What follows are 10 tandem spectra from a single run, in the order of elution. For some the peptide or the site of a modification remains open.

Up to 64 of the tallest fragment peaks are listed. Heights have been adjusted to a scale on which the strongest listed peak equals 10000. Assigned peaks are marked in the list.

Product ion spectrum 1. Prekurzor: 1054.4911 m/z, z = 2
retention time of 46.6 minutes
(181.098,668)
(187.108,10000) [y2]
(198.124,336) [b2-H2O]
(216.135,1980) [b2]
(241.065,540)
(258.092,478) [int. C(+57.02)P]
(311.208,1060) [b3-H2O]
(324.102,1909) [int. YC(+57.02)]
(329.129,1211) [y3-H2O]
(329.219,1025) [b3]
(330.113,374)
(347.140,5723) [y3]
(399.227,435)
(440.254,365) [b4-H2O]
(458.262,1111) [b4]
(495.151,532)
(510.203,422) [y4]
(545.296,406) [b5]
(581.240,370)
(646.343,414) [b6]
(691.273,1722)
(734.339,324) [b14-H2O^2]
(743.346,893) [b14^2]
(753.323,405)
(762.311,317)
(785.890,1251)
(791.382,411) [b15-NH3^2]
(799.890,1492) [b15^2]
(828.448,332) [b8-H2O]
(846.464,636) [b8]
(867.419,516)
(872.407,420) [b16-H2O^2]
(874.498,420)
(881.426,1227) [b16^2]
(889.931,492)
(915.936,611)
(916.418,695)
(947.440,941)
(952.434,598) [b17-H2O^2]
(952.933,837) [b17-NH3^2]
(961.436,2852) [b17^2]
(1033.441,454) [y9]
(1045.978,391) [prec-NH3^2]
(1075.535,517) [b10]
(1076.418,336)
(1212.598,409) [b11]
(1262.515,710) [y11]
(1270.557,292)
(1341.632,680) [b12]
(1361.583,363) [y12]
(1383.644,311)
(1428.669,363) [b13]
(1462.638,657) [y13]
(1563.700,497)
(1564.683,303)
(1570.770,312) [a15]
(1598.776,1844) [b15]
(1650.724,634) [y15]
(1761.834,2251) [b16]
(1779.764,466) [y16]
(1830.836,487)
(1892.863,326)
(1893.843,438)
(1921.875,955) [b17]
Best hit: SKLESTTVNDHESGIYC(+57.02)PA
Assignment confidence: 0.99
Modifications: carbamidomethylation on C17
Calculated monoisotopic mass: 2106.9528 Da
Source protein: Cysteine and glycine-rich protein (muscle Lim 1.2, I2G9D7)
Observed mass: 2106.968 Da
Peptide ends: one end was not made by the enzyme

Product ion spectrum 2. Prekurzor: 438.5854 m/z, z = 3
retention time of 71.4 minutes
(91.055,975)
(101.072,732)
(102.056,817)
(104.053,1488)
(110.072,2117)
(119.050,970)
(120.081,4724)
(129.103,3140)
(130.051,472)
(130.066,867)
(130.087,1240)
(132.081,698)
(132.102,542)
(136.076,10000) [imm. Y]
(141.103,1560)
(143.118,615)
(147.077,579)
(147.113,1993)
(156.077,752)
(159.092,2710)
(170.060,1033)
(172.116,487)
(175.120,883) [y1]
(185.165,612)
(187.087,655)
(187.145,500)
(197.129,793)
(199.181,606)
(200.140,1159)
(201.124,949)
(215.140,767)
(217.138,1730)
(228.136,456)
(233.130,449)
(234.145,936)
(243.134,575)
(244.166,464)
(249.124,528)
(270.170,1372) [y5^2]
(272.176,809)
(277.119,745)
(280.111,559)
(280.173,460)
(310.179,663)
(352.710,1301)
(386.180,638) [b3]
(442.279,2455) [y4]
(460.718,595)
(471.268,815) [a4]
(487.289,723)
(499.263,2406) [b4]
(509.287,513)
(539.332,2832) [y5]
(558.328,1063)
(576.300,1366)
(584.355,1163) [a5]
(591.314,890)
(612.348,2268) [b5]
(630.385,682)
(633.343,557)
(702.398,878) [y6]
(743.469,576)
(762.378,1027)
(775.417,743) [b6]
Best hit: RDNLIYPPIGR
Assignment confidence: 0.99
Modifications: none
Calculated monoisotopic mass: 1312.7252 Da
Source protein: Thyroglobulin type-1 domain-containing protein (NEMVEDRAFT_v1g113598, A7SCV6)
Observed mass: 1312.734 Da
Peptide ends: one end was not made by the enzyme

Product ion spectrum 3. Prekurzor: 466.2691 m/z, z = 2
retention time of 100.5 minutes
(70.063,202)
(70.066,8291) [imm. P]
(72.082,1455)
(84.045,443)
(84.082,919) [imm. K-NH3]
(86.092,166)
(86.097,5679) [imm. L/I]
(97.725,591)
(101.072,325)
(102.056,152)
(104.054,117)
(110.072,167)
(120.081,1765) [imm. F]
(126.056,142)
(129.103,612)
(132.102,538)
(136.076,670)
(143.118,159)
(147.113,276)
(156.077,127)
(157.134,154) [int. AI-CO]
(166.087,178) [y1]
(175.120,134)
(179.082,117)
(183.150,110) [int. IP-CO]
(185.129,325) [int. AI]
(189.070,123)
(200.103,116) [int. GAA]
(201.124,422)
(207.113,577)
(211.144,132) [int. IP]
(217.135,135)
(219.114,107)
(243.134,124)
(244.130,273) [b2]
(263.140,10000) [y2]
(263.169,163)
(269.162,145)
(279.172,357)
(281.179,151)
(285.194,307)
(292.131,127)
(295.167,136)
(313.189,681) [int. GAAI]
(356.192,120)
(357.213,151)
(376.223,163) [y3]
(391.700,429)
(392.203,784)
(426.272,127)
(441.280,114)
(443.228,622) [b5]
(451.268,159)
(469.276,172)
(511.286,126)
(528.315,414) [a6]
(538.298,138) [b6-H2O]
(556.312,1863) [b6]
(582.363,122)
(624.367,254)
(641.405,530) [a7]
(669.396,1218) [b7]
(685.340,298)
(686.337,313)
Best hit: DKGAAIIPF
Assignment confidence: 0.95
Modifications: none
Calculated monoisotopic mass: 930.5175 Da
Source protein: Obg-like ATPase 1 (NEMVEDRAFT_v1g164749, A7S018)
Observed mass: 930.524 Da
Peptide ends: one end was not made by the enzyme

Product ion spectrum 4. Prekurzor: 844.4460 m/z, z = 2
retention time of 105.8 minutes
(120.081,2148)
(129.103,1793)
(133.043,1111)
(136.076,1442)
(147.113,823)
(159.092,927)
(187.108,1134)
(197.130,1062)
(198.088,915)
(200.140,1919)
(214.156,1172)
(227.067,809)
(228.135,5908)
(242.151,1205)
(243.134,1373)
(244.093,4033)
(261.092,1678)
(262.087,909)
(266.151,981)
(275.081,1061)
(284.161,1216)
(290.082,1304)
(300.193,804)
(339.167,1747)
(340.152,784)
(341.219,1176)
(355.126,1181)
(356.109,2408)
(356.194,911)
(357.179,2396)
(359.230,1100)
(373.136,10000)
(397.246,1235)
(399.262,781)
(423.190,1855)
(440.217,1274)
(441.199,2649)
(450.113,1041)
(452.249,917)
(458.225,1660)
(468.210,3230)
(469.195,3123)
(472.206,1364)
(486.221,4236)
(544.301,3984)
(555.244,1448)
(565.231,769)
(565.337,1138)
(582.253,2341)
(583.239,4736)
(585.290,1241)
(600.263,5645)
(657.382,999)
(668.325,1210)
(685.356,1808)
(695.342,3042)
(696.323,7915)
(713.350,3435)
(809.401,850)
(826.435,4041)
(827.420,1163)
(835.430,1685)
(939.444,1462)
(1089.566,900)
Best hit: unassigned
Observed mass: 1686.877 Da

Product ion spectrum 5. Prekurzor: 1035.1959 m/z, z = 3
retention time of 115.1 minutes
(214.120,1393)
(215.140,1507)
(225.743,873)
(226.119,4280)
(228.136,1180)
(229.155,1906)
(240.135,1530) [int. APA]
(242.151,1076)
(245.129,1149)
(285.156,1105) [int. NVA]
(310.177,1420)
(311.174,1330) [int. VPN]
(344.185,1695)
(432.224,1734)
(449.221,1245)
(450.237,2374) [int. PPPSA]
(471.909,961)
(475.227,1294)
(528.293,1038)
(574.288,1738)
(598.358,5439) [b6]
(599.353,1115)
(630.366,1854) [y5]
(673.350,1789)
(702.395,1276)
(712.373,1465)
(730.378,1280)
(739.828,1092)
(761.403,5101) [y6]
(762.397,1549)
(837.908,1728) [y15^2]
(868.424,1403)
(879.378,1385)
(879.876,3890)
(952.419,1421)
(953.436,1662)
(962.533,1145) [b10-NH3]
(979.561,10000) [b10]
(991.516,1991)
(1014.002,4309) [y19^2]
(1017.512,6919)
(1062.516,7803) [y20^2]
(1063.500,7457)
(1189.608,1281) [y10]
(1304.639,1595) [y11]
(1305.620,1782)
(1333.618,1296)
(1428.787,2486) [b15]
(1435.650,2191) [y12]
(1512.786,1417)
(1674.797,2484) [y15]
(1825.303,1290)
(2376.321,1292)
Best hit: IAKGEVPNVAPPPSAPAAMDEDAIMNEVLR with an M+1 precursor
Assignment confidence: 0.90
Modifications: none
Calculated monoisotopic mass: 3101.5526 Da
Source protein: Cilia- and flagella-associated protein 36 (NEMVEDRAFT_v1g212454, A7SHQ3)
Observed mass: 3102.566 Da (M+1 peak)

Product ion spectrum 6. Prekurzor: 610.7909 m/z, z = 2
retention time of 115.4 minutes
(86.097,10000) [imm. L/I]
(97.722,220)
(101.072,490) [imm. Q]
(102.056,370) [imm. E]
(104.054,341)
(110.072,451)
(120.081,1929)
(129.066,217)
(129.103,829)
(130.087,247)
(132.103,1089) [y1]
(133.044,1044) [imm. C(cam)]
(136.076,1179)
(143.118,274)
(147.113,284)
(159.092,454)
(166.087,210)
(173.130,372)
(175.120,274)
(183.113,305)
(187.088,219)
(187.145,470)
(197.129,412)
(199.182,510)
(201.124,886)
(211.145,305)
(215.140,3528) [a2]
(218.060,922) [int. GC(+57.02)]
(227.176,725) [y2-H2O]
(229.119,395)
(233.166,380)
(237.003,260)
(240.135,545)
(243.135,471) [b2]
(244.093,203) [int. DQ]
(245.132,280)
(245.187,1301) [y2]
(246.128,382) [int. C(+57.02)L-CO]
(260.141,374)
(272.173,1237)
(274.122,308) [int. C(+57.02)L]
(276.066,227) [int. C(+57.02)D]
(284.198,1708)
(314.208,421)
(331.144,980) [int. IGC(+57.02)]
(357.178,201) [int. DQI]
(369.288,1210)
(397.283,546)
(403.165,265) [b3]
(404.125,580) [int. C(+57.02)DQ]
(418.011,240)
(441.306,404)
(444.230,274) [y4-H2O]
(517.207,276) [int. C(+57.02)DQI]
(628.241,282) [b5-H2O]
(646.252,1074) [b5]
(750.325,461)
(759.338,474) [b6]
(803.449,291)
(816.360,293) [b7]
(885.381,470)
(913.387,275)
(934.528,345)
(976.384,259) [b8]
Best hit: IEC(+57.02)DQIGC(+57.02)LL
Assignment confidence: 0.90
Modifications: carbamidomethylation on C3 and carbamidomethylation on C8
Calculated monoisotopic mass: 1219.5577 Da
Source protein: EF-hand domain-containing protein (NEMVEDRAFT_v1g177611, A7RGK2)
Observed mass: 1219.567 Da
Peptide ends: one end was not made by the enzyme

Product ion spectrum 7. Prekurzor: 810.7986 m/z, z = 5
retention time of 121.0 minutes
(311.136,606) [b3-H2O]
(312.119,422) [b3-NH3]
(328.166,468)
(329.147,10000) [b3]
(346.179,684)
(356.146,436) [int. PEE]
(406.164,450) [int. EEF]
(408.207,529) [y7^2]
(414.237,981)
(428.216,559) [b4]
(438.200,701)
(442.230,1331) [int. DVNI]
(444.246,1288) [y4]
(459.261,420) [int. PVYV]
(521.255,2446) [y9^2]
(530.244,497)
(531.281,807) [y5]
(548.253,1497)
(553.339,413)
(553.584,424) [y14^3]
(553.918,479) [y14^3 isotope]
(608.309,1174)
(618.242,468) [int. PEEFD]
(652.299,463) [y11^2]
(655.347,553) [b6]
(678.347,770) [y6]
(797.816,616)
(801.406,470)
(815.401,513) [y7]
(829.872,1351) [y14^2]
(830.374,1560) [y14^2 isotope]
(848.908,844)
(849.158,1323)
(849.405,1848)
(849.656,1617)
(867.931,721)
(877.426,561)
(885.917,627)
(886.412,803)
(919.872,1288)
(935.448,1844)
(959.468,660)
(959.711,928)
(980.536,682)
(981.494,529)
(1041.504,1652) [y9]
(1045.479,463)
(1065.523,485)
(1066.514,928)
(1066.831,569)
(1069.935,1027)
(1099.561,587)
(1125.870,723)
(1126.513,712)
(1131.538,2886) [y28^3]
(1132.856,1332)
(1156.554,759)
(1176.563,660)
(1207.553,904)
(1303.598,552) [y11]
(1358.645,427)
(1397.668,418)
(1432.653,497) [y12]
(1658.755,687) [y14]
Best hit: NVDVNIPVYVLHRDPDLWENPEEFDPEHFSPEAK with an M+3 precursor
Assignment confidence: 0.85
Other candidates: something else, 0.15
Modifications: none
Calculated monoisotopic mass: 4045.9123 Da
Source protein: Cytochrome P450 (NEMVEDRAFT_v1g176140, A7T162)
Observed mass: 4048.957 Da (M+3 peak)

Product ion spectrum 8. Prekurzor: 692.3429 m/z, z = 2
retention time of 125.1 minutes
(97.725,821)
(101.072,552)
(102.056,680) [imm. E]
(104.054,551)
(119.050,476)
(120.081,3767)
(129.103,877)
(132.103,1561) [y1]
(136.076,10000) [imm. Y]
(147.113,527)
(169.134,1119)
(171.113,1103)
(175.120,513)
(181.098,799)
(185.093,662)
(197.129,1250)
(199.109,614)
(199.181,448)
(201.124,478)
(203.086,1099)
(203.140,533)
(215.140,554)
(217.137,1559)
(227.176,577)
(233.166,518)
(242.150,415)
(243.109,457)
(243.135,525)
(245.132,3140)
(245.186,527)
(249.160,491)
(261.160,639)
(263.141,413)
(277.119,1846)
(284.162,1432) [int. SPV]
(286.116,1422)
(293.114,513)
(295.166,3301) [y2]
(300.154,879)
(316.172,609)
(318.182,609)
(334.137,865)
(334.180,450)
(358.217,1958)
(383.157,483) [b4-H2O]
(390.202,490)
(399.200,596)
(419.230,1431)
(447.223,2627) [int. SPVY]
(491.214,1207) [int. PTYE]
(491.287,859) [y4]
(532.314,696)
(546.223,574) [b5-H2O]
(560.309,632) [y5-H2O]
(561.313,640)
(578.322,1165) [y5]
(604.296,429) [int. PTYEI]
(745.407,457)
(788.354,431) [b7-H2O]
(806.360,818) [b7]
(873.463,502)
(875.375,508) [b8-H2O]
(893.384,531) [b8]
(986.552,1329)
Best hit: SDPTYEISPVYL
Assignment confidence: 0.80
Other candidates: something else, 0.20
Observed mass: 1382.671 Da

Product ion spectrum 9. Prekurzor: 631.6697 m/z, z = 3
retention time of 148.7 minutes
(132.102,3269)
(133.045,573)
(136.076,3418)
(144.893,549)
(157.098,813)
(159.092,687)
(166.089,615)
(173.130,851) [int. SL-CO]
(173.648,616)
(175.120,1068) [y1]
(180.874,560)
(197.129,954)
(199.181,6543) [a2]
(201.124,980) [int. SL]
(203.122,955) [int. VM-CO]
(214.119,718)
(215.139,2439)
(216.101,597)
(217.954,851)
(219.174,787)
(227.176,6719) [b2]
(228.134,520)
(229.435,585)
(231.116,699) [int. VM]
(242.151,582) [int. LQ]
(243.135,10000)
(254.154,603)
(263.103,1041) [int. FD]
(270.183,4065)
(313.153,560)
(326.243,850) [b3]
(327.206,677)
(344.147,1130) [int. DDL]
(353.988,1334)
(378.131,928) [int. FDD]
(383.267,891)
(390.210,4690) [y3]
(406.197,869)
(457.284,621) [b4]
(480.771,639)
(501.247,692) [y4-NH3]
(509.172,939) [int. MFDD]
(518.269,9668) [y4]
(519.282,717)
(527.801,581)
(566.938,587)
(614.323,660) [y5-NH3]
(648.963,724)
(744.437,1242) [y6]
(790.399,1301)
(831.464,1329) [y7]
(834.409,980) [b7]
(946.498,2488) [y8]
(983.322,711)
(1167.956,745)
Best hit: LLVMFDDLDSLLQTNR
Assignment confidence: 0.75
Other candidates: something else, 0.25
Observed mass: 1891.987 Da

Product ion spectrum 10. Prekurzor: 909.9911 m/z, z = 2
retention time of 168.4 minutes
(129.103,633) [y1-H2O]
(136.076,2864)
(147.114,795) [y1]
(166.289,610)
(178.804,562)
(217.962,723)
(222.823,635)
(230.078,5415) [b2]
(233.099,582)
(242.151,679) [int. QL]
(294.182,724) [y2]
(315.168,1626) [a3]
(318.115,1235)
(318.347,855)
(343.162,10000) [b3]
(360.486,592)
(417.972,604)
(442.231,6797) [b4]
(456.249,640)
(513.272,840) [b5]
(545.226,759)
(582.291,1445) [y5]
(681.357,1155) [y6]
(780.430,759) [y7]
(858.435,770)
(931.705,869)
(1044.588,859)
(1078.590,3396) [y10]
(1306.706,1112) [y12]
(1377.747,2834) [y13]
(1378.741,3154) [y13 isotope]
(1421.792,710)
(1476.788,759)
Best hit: (+43.01)-DALVADLGQLVVSNSFK
Assignment confidence: 0.90
Modifications: carbamylation on the N-terminus
Calculated monoisotopic mass: 1817.9523 Da
Source protein: Tudor domain-containing protein (NEMVEDRAFT_v1g246510, A7SP53)
Observed mass: 1817.968 Da

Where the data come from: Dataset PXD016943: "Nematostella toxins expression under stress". Sample: Nematostella vectensis. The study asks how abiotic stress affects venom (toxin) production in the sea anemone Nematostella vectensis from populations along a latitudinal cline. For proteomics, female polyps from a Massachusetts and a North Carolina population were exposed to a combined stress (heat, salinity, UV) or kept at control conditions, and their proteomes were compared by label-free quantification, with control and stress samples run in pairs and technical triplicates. Conditions of this sample: material: whole polyps (3 females pooled); strain: North Carolina population; treatment: control (20 °C, normal conditions). The digestion used trypsin. Spectra were recorded on Q Exactive using HCD fragmentation.